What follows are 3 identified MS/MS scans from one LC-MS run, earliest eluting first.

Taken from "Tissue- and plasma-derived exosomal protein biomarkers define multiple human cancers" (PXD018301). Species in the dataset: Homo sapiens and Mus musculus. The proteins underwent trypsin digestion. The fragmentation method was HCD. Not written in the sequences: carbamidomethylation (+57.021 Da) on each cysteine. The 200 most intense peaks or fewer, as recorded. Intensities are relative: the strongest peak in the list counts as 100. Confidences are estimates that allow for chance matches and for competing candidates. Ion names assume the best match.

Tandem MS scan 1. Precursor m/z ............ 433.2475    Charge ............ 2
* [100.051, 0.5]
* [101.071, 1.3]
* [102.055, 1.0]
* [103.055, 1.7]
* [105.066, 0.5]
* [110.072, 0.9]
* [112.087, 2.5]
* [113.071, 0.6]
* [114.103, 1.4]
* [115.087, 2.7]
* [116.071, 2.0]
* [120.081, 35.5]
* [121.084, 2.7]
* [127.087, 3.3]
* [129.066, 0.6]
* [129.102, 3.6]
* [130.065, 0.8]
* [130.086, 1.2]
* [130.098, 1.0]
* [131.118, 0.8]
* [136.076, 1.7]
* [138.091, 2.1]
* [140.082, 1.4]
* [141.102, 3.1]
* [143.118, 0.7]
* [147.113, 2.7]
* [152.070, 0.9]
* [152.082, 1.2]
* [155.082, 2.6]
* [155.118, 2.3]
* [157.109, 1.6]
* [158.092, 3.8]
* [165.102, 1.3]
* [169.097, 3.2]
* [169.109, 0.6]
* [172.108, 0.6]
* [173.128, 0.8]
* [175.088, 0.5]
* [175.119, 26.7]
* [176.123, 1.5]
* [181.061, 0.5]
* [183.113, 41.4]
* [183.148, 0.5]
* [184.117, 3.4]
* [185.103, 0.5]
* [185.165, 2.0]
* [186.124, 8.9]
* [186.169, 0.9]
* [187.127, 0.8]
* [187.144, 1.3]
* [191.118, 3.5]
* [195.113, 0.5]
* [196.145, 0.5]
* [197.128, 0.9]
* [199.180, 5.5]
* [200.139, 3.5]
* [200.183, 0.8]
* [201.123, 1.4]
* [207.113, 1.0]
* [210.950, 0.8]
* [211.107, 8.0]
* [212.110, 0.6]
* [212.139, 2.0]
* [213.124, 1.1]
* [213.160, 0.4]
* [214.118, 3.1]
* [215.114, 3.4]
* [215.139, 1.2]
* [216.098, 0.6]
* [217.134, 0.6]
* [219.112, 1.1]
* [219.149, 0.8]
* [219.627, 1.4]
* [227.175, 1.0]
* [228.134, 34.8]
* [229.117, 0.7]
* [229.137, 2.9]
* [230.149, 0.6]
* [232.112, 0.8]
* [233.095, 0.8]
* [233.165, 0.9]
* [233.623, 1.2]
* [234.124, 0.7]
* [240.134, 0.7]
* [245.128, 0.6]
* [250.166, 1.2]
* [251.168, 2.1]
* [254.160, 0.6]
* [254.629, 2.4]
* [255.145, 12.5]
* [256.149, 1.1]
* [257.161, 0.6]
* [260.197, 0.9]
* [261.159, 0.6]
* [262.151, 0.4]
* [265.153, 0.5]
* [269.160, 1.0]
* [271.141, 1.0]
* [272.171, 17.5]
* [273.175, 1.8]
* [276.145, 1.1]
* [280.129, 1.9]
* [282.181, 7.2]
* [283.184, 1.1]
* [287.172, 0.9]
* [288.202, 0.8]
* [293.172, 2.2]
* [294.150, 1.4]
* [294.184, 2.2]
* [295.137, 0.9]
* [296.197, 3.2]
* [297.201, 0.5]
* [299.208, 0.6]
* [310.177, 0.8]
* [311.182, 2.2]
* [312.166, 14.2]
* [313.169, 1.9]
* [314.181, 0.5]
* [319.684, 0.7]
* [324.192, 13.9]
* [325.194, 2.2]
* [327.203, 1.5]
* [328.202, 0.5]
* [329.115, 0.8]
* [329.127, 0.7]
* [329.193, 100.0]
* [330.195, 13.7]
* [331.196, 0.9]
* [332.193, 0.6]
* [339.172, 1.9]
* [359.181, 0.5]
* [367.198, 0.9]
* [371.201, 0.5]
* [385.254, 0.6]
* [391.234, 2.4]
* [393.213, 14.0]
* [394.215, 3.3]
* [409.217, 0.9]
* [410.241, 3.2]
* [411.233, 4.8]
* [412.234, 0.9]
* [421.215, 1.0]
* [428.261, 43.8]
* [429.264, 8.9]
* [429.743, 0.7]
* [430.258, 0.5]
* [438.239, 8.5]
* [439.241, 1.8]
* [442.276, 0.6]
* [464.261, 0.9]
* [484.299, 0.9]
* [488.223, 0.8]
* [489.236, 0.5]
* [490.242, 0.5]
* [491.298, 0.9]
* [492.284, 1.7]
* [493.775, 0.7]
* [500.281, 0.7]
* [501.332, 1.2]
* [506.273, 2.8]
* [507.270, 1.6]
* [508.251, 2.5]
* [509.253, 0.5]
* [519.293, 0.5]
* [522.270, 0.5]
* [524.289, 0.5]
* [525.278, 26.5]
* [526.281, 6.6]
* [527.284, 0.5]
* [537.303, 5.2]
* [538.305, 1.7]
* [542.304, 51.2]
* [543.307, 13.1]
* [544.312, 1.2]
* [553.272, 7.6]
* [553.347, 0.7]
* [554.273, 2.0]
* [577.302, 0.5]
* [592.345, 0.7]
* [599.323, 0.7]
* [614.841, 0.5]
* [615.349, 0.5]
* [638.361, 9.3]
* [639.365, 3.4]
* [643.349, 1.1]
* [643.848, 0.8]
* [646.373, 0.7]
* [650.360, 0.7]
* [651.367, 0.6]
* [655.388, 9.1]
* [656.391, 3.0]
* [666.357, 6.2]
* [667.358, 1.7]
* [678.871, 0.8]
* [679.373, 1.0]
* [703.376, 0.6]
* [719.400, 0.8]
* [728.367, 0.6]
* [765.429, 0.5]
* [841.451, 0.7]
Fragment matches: y1 +R (175.12); y2 +P (272.17); y3 +G (329.19); y4 +V (428.26); y5 +N (542.30); y6 +L (655.39); b2 +(pyro)-QV (211.11); b3 +L (324.19); b4 +N (438.24); b5 +V (537.30); y1-18 (157.11); y1-17 (158.09); y2-18 (254.16); y2-17 (255.15); y3-18 (311.18); y3-17 (312.17); y4-17 (411.23); y5-17 (525.28); y6-17 (638.36); y6-17^2+ (319.68); b5-18 (519.29); b6-17 (577.30); a2 (183.11); a3 (296.20); a4 (410.24); internal GP-28 (127.09); internal GP (155.08); internal VL-28 (185.17); internal NV-28 (186.12); internal LN-28 (200.14); internal VL (213.16); internal NV (214.12); internal LN (228.13); internal NVG (271.14); internal VLN (327.20); immonium Q (101.07); immonium R-17 (112.09); y1 M+1 (176.12); a2 M+1 (184.12); internal NV-28 M+1 (187.13); b2 M+1 (212.11); internal LN M+1 (229.14); y2-17 M+1 (256.15); y2 M+1 (273.18); a3 M+1 (297.20); y3-17 M+1 (313.17); b3 M+1 (325.19); y3 M+1 (330.20); y3 M+2 (331.20); y4-17 M+1 (412.23); y4 M+1 (429.26); b4 M+1 (439.24); y5-17 M+1 (526.28); y5-17 M+2 (527.28); b5 M+1 (538.31); y5 M+1 (543.31); y5 M+2 (544.31); y6-17 M+1 (639.37); y6 M+1 (656.39)
Best candidate: (pyro)-QVLNVGPR [firm, 99%]
PTMs: cyclisation to pyroglutamate on the N-terminus
Stretches of unproven order: Q1-V2

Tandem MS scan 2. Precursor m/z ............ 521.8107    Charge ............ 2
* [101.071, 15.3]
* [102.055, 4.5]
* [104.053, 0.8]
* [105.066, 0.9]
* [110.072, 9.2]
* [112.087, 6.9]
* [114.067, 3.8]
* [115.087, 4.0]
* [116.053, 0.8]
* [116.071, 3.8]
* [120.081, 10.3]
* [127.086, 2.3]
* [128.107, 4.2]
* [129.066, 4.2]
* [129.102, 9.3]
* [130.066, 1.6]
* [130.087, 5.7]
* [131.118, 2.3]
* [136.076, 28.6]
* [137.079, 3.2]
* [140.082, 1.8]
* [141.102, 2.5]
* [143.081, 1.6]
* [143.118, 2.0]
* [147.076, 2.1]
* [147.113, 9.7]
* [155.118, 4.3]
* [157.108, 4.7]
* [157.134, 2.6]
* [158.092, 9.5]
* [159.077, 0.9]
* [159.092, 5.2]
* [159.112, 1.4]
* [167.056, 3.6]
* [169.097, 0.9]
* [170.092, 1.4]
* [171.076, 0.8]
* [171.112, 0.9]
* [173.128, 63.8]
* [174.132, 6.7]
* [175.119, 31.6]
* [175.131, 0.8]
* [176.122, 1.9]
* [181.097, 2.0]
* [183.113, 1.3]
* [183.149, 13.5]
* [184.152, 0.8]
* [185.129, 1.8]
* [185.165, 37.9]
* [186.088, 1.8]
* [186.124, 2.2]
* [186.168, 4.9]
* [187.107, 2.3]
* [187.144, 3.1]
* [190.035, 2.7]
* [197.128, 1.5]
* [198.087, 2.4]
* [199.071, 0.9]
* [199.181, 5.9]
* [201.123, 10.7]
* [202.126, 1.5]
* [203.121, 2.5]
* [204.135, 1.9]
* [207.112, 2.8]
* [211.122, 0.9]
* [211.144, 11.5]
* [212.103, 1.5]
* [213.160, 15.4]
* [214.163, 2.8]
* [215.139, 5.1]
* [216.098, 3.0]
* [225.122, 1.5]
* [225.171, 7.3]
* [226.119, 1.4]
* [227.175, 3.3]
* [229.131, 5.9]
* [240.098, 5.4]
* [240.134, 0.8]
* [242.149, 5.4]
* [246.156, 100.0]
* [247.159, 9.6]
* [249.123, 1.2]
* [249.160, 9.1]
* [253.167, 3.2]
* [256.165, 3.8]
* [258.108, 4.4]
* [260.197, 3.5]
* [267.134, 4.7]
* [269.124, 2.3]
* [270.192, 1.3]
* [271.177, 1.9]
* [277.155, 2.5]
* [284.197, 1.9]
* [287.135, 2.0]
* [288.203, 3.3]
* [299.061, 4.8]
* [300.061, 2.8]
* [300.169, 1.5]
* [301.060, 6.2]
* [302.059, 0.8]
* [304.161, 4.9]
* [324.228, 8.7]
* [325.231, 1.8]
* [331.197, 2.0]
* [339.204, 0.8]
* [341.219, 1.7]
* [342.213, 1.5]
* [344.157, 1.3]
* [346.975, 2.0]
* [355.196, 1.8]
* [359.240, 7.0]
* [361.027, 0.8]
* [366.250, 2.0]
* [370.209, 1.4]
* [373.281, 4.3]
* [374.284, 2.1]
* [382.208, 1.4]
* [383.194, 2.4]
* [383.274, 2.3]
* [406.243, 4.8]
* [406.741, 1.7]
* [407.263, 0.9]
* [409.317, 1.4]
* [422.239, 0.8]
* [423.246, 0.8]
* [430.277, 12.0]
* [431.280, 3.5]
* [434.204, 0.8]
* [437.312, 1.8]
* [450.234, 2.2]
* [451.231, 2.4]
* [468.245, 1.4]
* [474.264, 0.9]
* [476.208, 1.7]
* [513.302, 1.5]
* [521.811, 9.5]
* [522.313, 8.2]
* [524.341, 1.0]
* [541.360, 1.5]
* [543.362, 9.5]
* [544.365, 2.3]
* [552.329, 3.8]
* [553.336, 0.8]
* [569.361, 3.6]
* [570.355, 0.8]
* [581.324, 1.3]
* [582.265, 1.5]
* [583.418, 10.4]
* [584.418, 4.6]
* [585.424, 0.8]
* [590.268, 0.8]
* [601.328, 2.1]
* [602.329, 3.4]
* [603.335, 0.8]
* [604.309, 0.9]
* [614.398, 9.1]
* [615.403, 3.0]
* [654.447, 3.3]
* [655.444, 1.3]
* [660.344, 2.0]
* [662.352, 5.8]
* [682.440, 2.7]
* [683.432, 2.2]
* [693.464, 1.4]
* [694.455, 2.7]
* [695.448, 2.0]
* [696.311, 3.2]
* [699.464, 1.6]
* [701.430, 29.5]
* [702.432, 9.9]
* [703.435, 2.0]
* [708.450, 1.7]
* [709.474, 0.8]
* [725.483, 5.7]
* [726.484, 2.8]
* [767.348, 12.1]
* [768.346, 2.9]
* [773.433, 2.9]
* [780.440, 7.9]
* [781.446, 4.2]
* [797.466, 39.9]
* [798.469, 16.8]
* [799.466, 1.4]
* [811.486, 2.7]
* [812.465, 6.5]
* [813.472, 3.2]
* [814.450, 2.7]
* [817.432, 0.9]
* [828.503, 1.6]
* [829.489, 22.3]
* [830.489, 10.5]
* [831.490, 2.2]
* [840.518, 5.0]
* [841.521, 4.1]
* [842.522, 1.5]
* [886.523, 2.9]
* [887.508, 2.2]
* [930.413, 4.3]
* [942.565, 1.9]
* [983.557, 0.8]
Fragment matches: y1 +R (175.12); y2 +A (246.16); y4 +ID (474.26); y5 +W (660.34); y6 +L (773.43); y7 +I (886.52); b2 +RI (270.19); b3 +L (383.27); b4 +W (569.36); b5 +I (682.44); b6 +D (797.47); y1-18 (157.11); y1-17 (158.09); y2-17 (229.13); y3-17 (344.16); b2-17 (253.17); b3-17 (366.25); b4-17 (552.33); b6-17 (780.44); a4 (541.36); a5 (654.45); parent-17^2+ (513.30); parent^2+ (521.81); immonium R-17 (112.09); immonium W (159.09); y1 M+1 (176.12); y2 M+1 (247.16); parent^2+ M+1 (522.31); b4-17 M+1 (553.34); a5 M+1 (655.44); b6-17 M+1 (781.45); b6 M+1 (798.47); b6 M+2 (799.47)
Best candidate: RILWIDAR [firm, 99%]
PTMs: none
Stretches of unproven order: none
Probably mixed in: VLQSALAAIR/2 at m/z 521.32, with b2 (213.16); y2 (288.20); b3 (341.22); y3 (359.24); y4 (430.28); y5 (543.36); y6 (614.40); y7 (701.43); y8 (829.49)

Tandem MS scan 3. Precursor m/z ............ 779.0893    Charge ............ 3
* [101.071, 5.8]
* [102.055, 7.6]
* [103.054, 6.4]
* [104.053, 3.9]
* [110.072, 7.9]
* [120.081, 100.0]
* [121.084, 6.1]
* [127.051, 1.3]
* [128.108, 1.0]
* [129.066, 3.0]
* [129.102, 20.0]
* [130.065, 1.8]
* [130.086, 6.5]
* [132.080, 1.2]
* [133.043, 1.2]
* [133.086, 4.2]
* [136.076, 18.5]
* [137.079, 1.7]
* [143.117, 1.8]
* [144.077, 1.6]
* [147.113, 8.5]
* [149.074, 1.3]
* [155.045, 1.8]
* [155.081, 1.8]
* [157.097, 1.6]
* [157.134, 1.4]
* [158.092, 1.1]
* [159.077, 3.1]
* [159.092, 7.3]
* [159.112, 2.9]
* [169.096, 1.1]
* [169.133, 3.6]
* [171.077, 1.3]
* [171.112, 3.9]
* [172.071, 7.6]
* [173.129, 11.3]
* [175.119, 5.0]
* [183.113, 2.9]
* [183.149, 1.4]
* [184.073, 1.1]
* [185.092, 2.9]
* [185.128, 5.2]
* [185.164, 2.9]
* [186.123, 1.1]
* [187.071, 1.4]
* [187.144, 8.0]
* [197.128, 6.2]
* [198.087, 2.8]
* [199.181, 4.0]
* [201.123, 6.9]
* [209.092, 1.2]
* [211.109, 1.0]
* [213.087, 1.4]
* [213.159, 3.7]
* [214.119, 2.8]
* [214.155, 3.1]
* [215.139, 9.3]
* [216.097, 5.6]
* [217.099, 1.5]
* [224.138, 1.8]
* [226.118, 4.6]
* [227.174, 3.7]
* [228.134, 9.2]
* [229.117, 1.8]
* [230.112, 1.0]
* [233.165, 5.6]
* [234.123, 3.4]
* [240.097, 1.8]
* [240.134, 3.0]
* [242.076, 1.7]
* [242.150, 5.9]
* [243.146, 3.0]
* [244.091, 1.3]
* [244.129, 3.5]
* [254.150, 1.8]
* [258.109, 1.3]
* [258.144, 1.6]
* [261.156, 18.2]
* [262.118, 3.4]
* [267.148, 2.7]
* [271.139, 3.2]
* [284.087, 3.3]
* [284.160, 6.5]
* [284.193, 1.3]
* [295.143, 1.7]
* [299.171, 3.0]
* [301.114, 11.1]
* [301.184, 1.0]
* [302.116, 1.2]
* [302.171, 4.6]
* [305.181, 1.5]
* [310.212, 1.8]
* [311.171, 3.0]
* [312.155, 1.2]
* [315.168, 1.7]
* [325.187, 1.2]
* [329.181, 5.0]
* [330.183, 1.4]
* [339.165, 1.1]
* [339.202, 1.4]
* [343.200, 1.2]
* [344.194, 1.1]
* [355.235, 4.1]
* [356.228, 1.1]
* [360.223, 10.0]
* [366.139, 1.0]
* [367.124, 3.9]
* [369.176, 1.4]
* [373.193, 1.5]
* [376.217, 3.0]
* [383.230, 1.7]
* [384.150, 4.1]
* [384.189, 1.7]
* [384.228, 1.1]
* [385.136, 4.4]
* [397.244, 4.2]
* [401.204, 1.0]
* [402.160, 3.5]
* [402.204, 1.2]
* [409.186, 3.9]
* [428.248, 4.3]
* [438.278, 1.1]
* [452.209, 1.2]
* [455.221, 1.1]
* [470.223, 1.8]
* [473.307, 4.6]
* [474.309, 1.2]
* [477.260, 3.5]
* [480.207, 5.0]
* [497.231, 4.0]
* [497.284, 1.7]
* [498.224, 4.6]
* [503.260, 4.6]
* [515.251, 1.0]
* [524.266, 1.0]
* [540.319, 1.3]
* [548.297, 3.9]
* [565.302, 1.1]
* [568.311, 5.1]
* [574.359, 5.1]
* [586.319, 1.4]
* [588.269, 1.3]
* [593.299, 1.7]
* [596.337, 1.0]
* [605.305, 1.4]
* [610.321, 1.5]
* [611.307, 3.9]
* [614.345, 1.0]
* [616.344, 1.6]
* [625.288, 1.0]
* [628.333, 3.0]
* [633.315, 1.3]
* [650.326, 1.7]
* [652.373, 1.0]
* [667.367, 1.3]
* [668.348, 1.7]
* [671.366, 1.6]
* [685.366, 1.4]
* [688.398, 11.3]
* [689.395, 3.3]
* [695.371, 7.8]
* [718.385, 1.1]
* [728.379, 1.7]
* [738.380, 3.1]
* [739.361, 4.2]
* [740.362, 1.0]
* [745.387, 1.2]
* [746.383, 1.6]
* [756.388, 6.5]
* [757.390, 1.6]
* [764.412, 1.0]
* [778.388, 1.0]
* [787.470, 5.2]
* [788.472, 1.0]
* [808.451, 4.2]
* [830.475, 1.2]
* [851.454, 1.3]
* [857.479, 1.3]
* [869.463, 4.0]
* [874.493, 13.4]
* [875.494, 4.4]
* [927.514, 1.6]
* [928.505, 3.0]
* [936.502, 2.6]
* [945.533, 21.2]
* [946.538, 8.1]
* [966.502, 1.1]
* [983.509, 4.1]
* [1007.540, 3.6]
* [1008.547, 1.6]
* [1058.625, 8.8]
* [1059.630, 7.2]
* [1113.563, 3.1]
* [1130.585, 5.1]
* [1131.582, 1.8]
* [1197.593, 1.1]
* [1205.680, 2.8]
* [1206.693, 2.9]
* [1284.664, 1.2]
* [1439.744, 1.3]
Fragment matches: y1 +K (147.11); y2 +N (261.16); y3 +V (360.22); y4 +L (473.31); y5 +T (574.36); y6 +N (688.40); y7 +V (787.47); y8 +S (874.49); y9 +A (945.53); y10 +I (1058.63); y11 +F (1205.68); b2 +NG (172.07); b3 +E (301.11); b4 +T (402.16); b5 +L (515.25); b6 +L (628.33); b8 +GA (756.39); b9 +I (869.46); b10 +N (983.51); b11 +F (1130.59); y1-18 (129.10); y1-17 (130.09); y2-18 (243.15); y2-17 (244.13); y3-17 (343.20); y6-17 (671.37); y8-17 (857.48); y9-18 (927.51); y9-17 (928.51); b2-17 (155.05); b3-17 (284.09); b4-18 (384.15); b4-17 (385.14); b5-18 (497.23); b5-17 (498.22); b6-18 (610.32); b6-17 (611.31); b8-18 (738.38); b8-17 (739.36); b9-18 (851.45); b10-17 (966.50); b11-17 (1113.56); a2 (144.08); internal GA-28 (101.07); internal GA (129.07); internal LG-28 (143.12); internal AI-28 (157.13); internal AS (159.08); internal LG (171.11); internal AI (185.13); internal LV-28 (185.16); internal VN-28 (186.12); internal GE (187.07); internal TL-28 (187.14); internal TL-18 (197.13); internal NT-18 (198.09); internal LL-28 (199.18); internal LV (213.16); internal VN (214.12); internal TL (215.14); internal NT (216.10); internal LL (227.17); internal IN (228.13); internal NF-28 (234.12); internal ASV-18 (240.13); internal LGA (242.15); internal ASV (258.14); internal NF (262.12); internal FF-28 (267.15); internal FF (295.14); internal AIN (299.17); internal NTL-18 (311.17); internal VNT (315.17); internal NTL (329.18); internal LLGA (355.24); internal GETL (401.20); internal NFF (409.19); internal VNTL (428.25); immonium E (102.06); immonium F (120.08); immonium F M+1 (121.08); internal NT M+1 (217.10); b3 M+1 (302.12); internal NTL M+1 (330.18); y4 M+1 (474.31); b8-17 M+1 (740.36); b8 M+1 (757.39); y7 M+1 (788.47); y8 M+1 (875.49); y9 M+1 (946.54); y10 M+1 (1059.63); b11 M+1 (1131.58); y11 M+1 (1206.69)
Best candidate: NGETLLGAINFFIASVNTLVNK [firm, 99%]
PTMs: none
Stretches of unproven order: N1-G2, G7-A8